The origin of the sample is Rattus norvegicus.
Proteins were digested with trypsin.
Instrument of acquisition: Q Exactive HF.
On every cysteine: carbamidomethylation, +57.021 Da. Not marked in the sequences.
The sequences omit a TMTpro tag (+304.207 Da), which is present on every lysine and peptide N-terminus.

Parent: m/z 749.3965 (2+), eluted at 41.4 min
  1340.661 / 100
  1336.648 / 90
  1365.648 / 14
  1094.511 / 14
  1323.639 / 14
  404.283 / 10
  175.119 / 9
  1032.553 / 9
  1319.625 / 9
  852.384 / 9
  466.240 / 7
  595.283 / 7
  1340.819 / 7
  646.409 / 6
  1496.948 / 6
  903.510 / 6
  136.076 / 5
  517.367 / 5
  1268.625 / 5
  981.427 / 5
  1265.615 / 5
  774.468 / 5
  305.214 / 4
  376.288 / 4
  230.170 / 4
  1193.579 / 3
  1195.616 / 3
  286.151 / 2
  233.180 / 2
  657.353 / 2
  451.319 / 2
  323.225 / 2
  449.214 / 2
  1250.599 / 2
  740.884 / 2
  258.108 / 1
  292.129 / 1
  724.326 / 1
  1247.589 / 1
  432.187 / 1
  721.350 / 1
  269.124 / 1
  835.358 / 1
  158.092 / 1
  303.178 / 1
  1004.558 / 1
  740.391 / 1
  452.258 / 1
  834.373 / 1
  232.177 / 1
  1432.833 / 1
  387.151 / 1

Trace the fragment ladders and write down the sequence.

Precursor record: m/z 749.3965 | charge 2+ | neutral mass 1496.778 Da.

y series | from C-terminus | start H2O + H+ (19.018):
y1 175.119: +156.101 = R
y2 303.178: +128.059 = Q
y3 466.240: +163.062 = Y
y4 595.283: +129.043 = E
y5 724.326: +129.043 = E
y6 852.384: +128.058 = Q
y7 981.427: +129.043 = E
y8 1094.511: +113.084 = L/I
What remains between the final y ion and the whole peptide (MH+)? 403.27 = V with the terminal +304.21

b series, read from the N-terminus, beginning at a proton (1.007):
b1 404.283: +403.276 = V with the terminal +304.21
b2 517.367: +113.084 = L/I
b3 646.409: +129.042 = E
b4 774.468: +128.059 = Q
b5 903.510: +129.042 = E
b6 1032.553: +129.043 = E
b7 1195.616: +163.063 = Y
Delta mass, final b ion to full peptide (MH+ minus water): 284.16 = a gap consistent with Q + R

Spectrum assigned to VLEQEEYQR (calc. 1496.780 Da). Caveat: nothing in these steps tells L from I.

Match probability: 99%
Annotated peaks: 136.076 [Imm-Y]; 158.092 [y1-17]; 175.119 [y1]; 286.151 [y2-17]; 303.178 [y2]; 305.214 [intact tag]; 376.288 [a1]; 387.151 [internal EQE]; 404.283 [b1]; 449.214 [y3-17]; 466.240 [y3]; 517.367 [b2]; 595.283 [y4]; 646.409 [b3]; 724.326 [y5]; 740.391 [precursor-18^2]; 740.884 [precursor-17^2]; 774.468 [b4]; 834.373 [y6-18]; 835.358 [y6-17]; 852.384 [y6]; 903.510 [b5]; 981.427 [y7]; 1004.558 [a6]; 1032.553 [b6]; 1094.511 [y8]; 1195.616 [b7]